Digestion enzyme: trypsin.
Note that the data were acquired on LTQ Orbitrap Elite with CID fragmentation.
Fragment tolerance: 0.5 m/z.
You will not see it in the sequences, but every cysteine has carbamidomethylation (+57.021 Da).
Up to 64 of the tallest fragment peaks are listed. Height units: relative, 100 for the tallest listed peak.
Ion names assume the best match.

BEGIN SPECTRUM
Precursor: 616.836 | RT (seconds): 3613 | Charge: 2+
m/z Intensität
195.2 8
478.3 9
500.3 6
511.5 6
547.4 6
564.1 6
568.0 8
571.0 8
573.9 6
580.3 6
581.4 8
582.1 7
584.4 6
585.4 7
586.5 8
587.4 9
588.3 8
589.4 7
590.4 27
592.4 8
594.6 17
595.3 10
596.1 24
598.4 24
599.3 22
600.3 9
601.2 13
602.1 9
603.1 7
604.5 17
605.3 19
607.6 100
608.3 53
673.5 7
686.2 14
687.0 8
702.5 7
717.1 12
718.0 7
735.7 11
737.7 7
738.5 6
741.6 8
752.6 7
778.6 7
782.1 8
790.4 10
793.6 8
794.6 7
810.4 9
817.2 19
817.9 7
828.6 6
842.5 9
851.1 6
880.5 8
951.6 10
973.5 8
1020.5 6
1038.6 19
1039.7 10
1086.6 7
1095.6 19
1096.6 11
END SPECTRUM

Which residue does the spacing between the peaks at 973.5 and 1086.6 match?
gap=113.1; residue=leucine or isoleucine (L/I); residue mass=113.1

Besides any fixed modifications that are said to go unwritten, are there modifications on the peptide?
No, none.

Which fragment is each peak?
b2+ at 195.2 | y5+ at 547.4 | b6+ at 587.4 | prec-H2O++ at 607.6 | b7+ at 686.2 | y7+ at 793.6 | b9-H2O+ at 842.5 | y8+ at 880.5 | y9+ at 951.6 | b10+ at 973.5 | y10-H2O+ at 1020.5 | y10+ at 1038.6 | y10+ isotope at 1039.7 | b11+ at 1086.6 | y11+ at 1095.6 | y11+ isotope at 1096.6

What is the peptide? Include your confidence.
1. HGSASFVSSLLK - confident, 99%

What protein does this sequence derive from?
CDKN2A-interacting protein (Cdkn2aip, Q5U2X0), residues 232 to 243.

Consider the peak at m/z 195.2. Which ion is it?
That's b2+ at m/z 195.2, in other words the first 2 residues (HG), charge 1+.

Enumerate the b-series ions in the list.
b2, b6, b7, b10 and b11.